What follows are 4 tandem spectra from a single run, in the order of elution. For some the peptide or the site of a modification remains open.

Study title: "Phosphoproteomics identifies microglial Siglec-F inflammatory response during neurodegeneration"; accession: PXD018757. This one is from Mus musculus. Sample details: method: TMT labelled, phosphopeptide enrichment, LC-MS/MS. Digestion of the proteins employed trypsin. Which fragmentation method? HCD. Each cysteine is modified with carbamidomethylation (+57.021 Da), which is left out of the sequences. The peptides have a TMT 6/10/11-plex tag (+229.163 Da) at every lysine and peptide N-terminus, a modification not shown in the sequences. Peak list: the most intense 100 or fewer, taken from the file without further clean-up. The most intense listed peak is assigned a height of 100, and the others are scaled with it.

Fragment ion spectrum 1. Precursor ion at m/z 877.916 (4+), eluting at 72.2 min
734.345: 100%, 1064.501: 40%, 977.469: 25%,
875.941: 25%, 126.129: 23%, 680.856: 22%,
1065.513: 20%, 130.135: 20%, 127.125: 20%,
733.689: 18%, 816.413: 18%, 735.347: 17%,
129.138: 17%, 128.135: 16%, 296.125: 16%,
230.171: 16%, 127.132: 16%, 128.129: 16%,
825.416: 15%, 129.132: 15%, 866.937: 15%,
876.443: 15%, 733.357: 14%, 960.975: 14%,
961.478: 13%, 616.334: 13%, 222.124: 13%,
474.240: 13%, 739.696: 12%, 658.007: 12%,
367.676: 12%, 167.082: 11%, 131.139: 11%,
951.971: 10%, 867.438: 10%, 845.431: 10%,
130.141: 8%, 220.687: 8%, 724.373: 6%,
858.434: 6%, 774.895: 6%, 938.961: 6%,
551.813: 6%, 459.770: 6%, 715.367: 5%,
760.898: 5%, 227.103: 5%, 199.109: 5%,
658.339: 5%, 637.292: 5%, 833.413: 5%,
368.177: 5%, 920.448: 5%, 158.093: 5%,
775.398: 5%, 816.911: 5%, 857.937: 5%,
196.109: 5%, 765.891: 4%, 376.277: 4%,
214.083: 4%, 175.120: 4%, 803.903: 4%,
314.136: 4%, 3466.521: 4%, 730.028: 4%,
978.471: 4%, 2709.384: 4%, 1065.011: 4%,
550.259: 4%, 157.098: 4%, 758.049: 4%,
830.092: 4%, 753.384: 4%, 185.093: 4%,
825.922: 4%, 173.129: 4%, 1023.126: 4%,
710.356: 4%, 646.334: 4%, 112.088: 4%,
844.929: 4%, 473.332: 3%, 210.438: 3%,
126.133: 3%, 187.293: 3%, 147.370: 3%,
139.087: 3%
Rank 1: EDKSPSEESTTTTS[Phospho]PESISGSVPSSGSSGR, tentative, 55% or EDKSPSEESTTTT[Phospho]SPESISGSVPSSGSSGR, speculative, 10% or EDKSPSEES[Phospho]TTTTSPESISGSVPSSGSSGR, speculative, 10% or EDKSPSEESTTT[Phospho]TSPESISGSVPSSGSSGR, speculative, 5%
Same sequence; the site is what is uncertain.
Source protein: UV excision repair protein RAD23 homolog A (Rad23a, P54726)
Labelled peaks, taking the likeliest candidate: 112.088 -> R-NH3 immonium; 126.129 -> tag reporter; 126.133 -> tag reporter; 127.125 -> tag reporter; 127.132 -> tag reporter; 128.129 -> tag reporter; 128.135 -> tag reporter; 129.132 -> tag reporter; 129.138 -> tag reporter; 130.135 -> tag reporter; 130.141 -> tag reporter; 131.139 -> tag reporter; 157.098 -> int(SP-CO); 158.093 -> y1-NH3; 167.082 -> int(SP-H2O); 175.120 -> y1; 185.093 -> int(SP); 199.109 -> int(PE-CO); 227.103 -> int(PE); 230.171 -> intact tag; 296.125 -> int(PSE-H2O); 314.136 -> int(PSE); 367.676 -> y8^2+; 368.177 -> y8^2+ 13C; 459.770 -> b4^2+; 474.240 -> b2; 550.259 -> y6; 551.813 -> b6^2+; 616.334 -> b7^2+; 637.292 -> y7; 680.856 -> b8^2+; 715.367 -> b9-H2O^2+; 724.373 -> b9^2+; 734.345 -> y8; 735.347 -> y8 13C; 765.891 -> b10-H2O^2+; 774.895 -> b10^2+; 775.398 -> b10^2+ 13C; 816.413 -> b11-H2O^2+; 816.911 -> b11-H2O^2+ 13C; 825.416 -> b11^2+; 825.922 -> b11^2+ 13C; 833.413 -> y9; 866.937 -> b12-H2O^2+; 867.438 -> b12-H2O^2+ 13C; 875.941 -> b12^2+; 876.443 -> b12^2+ 13C; 920.448 -> y10; 960.975 -> b14-H3PO4^2+; 961.478 -> b14-H3PO4^2+ 13C; 977.469 -> y11; 978.471 -> y11 13C; 1064.501 -> y12; 1065.513 -> y12 13C

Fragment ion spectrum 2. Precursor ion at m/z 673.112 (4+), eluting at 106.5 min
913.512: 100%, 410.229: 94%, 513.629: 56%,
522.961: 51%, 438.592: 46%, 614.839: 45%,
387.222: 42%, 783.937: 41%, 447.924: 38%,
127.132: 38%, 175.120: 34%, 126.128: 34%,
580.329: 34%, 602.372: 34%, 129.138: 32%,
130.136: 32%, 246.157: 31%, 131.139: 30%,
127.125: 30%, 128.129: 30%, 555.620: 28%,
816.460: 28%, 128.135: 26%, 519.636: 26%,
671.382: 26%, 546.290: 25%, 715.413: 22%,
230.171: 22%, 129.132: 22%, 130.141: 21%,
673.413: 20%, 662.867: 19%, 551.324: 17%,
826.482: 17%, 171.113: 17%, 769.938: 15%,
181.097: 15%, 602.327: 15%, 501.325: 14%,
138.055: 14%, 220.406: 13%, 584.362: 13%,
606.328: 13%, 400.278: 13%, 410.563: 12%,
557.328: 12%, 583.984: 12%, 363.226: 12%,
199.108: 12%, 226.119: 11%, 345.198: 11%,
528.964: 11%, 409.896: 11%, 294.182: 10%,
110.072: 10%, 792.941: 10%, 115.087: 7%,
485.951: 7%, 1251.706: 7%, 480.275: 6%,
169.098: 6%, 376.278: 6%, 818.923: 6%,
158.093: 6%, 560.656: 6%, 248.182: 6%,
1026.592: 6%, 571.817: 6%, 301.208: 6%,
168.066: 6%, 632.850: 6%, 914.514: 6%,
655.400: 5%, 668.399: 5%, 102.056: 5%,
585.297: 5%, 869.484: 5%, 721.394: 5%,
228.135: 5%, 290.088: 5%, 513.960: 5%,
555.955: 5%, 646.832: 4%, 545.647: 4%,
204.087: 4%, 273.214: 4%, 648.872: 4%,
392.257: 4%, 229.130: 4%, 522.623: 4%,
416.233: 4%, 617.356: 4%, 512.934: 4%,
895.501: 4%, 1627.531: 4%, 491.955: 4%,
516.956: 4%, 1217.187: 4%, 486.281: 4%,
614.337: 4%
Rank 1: DGEKRNS[Phospho]LPQIPTLNLEAR, good, 90%
Elemental formula: C107[13C]8H196N31[15N]2O38P
Cleavages seen: 9 of 18
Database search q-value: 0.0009
Source protein: Protein-tyrosine kinase 2-beta (Ptk2b, Q9QVP9)
Labelled peaks: 102.056 -> E immonium; 126.128 -> tag reporter; 127.125 -> tag reporter; 127.132 -> tag reporter; 128.129 -> tag reporter; 128.135 -> tag reporter; 129.132 -> tag reporter; 129.138 -> tag reporter; 130.136 -> tag reporter; 130.141 -> tag reporter; 131.139 -> tag reporter; 158.093 -> y1-NH3; 175.120 -> y1; 229.130 -> y2-NH3; 230.171 -> intact tag; 246.157 -> y2; 345.198 -> b1; 585.297 -> y5-NH3; 602.327 -> y5; 617.356 -> y11-H2O^2+; 715.413 -> y6; 816.460 -> y7; 895.501 -> y8-H2O; 913.512 -> y8; 914.514 -> y8 13C; 1026.592 -> y9; 1251.706 -> y11

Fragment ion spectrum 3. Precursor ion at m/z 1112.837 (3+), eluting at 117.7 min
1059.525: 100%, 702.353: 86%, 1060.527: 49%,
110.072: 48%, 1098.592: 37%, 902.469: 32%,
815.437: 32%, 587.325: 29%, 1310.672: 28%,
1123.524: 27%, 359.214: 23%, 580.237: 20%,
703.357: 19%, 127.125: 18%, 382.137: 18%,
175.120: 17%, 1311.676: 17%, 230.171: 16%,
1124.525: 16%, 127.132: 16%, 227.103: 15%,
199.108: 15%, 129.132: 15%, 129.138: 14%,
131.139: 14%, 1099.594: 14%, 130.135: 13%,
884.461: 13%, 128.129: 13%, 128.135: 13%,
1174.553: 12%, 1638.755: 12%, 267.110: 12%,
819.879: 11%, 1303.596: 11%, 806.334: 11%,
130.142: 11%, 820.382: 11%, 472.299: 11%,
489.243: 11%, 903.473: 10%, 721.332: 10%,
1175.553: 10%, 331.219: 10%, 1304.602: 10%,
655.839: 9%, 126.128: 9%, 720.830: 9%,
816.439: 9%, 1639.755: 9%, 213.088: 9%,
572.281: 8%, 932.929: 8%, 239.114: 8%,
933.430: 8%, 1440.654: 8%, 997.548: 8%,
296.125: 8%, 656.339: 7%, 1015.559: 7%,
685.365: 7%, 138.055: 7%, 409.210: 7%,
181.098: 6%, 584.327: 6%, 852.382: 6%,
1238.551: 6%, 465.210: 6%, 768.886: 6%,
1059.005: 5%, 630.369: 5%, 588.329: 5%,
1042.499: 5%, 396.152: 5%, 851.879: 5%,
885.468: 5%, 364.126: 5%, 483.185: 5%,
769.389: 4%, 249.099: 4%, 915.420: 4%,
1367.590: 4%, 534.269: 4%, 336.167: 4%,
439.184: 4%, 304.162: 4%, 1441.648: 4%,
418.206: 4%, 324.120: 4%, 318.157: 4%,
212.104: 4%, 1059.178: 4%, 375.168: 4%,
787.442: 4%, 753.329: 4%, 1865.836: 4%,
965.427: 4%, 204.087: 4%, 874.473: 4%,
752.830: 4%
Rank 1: ELDDISLT[Phospho]PDPEPTHEDPNYLM[Oxidation]ANER, firm, 99%
Elemental formula: C136[13C]4H216N34[15N]O55PS
Cleavages seen: 16 of 25
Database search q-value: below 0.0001
Labelled peaks: 110.072 -> H immonium; 126.128 -> tag reporter; 127.125 -> tag reporter; 127.132 -> tag reporter; 128.129 -> tag reporter; 128.135 -> tag reporter; 129.132 -> tag reporter; 129.138 -> tag reporter; 130.135 -> tag reporter; 130.142 -> tag reporter; 131.139 -> tag reporter; 175.120 -> y1; 181.098 -> int(PT-H2O); 199.108 -> int(PT); 212.104 -> int(PN); 213.088 -> int(PD); 227.103 -> int(PE); 230.171 -> intact tag; 239.114 -> int(TH); 249.099 -> int(HE-H2O); 267.110 -> int(HE); 304.162 -> y2; 318.157 -> int(PTH-H2O); 331.219 -> a1; 336.167 -> int(PTH); 359.214 -> b1; 364.126 -> int(SLT[Phospho]-H2O); 375.168 -> int(PNY); 382.137 -> int(SLT[Phospho]); 418.206 -> y3; 439.184 -> int(PDPE); 465.210 -> int(EPTH); 472.299 -> b2; 483.185 -> int(THED); 489.243 -> y4; 572.281 -> y5-CH4SO; 580.237 -> int(PTHED); 587.325 -> b3; 588.329 -> b3 13C; 685.365 -> y6-CH4SO; 702.353 -> b4; 703.357 -> b4 13C; 720.830 -> y12-CH4SO^2+; 721.332 -> y12-CH4SO^2+ 13C; 752.830 -> y12^2+; 753.329 -> y12^2+ 13C; 787.442 -> a5; 815.437 -> b5; 816.439 -> b5 13C; 819.879 -> y14-CH4SO^2+; 820.382 -> y14-CH4SO^2+ 13C; 851.879 -> y14^2+; 852.382 -> y14^2+ 13C; 874.473 -> a6; 884.461 -> b6-H2O; 885.468 -> b6-H2O 13C; 902.469 -> b6; 903.473 -> b6 13C; 997.548 -> b7-H2O; 1015.559 -> b7; 1059.525 -> y9-CH4SO; 1060.527 -> y9-CH4SO 13C; 1098.592 -> b8-H3PO4; 1099.594 -> b8-H3PO4 13C; 1123.524 -> y9; 1124.525 -> y9 13C; 1174.553 -> y10-CH4SO; 1175.553 -> y10-CH4SO 13C; 1238.551 -> y10; 1303.596 -> y11-CH4SO; 1304.602 -> y11-CH4SO 13C; 1310.672 -> b10-H3PO4; 1311.676 -> b10-H3PO4 13C; 1367.590 -> y11; 1440.654 -> y25-H3PO4^2+; 1638.755 -> y14-CH4SO; 1639.755 -> y14-CH4SO 13C

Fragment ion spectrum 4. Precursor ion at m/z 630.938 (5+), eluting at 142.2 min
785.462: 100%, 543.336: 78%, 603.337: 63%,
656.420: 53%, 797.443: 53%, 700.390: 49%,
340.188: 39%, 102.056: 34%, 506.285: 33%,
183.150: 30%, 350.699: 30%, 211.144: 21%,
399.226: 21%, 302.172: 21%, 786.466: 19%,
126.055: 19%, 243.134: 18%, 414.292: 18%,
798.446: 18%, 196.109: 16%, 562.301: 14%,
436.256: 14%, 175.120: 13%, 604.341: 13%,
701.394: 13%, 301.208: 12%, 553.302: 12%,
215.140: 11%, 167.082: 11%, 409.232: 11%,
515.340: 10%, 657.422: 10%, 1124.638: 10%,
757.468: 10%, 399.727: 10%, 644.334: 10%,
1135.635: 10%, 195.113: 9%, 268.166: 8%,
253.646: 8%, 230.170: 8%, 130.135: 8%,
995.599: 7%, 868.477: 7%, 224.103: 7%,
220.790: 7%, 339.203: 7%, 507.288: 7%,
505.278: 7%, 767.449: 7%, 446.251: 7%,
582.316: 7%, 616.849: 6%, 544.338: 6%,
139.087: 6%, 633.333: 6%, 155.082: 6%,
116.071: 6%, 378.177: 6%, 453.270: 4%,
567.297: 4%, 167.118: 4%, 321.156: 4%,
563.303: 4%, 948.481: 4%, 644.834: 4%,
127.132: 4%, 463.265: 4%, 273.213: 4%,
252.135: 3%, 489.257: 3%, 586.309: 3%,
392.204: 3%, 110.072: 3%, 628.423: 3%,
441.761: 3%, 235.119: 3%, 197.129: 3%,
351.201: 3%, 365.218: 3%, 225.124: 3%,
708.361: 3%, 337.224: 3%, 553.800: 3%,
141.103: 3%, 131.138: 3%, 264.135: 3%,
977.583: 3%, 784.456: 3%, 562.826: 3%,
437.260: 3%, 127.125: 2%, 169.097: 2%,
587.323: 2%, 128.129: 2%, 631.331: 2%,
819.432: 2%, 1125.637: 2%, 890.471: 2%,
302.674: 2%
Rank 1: ALELEPLELEGSLAGS[Phospho]PPGLAPPPPPHR, good, 85% or ALELEPLELEGS[Phospho]LAGSPPGLAPPPPPHR, speculative, 15%
Same sequence; the site is what is uncertain.
Elemental formula: C137[13C]4H226N34[15N]O44P
Cleavages seen: 16 of 27
Source protein: Proline-rich protein 7 (Prr7, Q3V0I2)
Labelled peaks, taking the likeliest candidate: 102.056 -> E immonium; 110.072 -> H immonium; 127.125 -> tag reporter; 127.132 -> tag reporter; 128.129 -> tag reporter; 130.135 -> tag reporter; 131.138 -> tag reporter; 141.103 -> int(AP-CO); 155.082 -> int(PG); 167.118 -> int(PP-CO); 169.097 -> int(AP); 175.120 -> y1; 183.150 -> int(PL-CO); 195.113 -> int(PP); 211.144 -> int(PL); 215.140 -> int(LE-CO); 225.124 -> int(LE-H2O); 230.170 -> intact tag; 235.119 -> int(PH); 243.134 -> int(LE); 252.135 -> int(PPG); 253.646 -> y4^2+; 268.166 -> int(PGL); 273.213 -> a1; 301.208 -> b1; 302.172 -> y5^2+; 302.674 -> y5^2+ 13C; 339.203 -> int(PGLA); 340.188 -> int(LEP); 350.699 -> y6^2+; 351.201 -> y6^2+ 13C; 365.218 -> int(PPGL); 392.204 -> y3-NH3; 399.226 -> y7^2+; 399.727 -> y7^2+ 13C; 409.232 -> y3; 414.292 -> b2; 436.256 -> int(PPGLA); 437.260 -> int(PPGLA) 13C; 453.270 -> int(LEPL); 489.257 -> y4-NH3; 506.285 -> y4; 507.288 -> y4 13C; 515.340 -> a3; 543.336 -> b3; 544.338 -> b3 13C; 582.316 -> int(PLELE); 586.309 -> y5-NH3; 603.337 -> y5; 604.341 -> y5 13C; 616.849 -> y12^2+; 628.423 -> a4; 656.420 -> b4; 657.422 -> b4 13C; 700.390 -> y6; 701.394 -> y6 13C; 757.468 -> a5; 767.449 -> b5-H2O; 785.462 -> b5; 786.466 -> b5 13C; 797.443 -> y7; 798.446 -> y7 13C; 868.477 -> y8; 977.583 -> b7-H2O; 995.599 -> b7; 1124.638 -> b8; 1125.637 -> b8 13C; 1135.635 -> y11